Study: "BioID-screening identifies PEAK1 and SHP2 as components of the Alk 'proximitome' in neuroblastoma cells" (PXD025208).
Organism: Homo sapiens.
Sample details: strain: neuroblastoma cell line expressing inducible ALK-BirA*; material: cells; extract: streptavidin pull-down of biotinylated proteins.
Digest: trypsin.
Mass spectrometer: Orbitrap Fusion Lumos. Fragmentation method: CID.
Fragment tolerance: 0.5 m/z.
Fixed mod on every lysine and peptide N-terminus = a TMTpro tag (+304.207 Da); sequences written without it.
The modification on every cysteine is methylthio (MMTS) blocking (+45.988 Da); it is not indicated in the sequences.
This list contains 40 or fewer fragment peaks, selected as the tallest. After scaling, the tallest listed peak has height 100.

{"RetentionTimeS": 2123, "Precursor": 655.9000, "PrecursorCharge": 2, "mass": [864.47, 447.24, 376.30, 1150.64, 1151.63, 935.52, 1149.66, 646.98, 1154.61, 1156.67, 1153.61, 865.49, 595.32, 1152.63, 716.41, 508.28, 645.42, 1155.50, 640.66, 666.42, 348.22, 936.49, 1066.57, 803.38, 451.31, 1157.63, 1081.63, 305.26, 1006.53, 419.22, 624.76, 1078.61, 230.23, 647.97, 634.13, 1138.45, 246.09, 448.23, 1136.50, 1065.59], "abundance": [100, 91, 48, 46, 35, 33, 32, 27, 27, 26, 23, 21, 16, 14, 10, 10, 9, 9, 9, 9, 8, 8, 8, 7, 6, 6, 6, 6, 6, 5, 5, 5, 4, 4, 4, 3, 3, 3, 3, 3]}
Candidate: AAPTASGK
How sure: 99%
Runners-up: -
Formula: C45[13C]14H101N11[15N]4O17 | Mass error: +0.3 ppm | Share of listed intensity explained: 59% | Cleavages seen: 6 of 7 | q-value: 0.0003 | Observed mass: 1309.785 Da | Residues whose order the peaks leave open: P3-T4
What each peak is:
y6 864.47
b2 447.24
b1 376.30
y7 935.52
precursor-H2O++ 646.98
y6 isotope 865.49
y3 595.32
b5 716.41
y2 508.28
b4 645.42
y4 666.42
a1 348.22
y7 isotope 936.49
b6 803.38
y1 451.31
a2 419.22
b2 isotope 448.23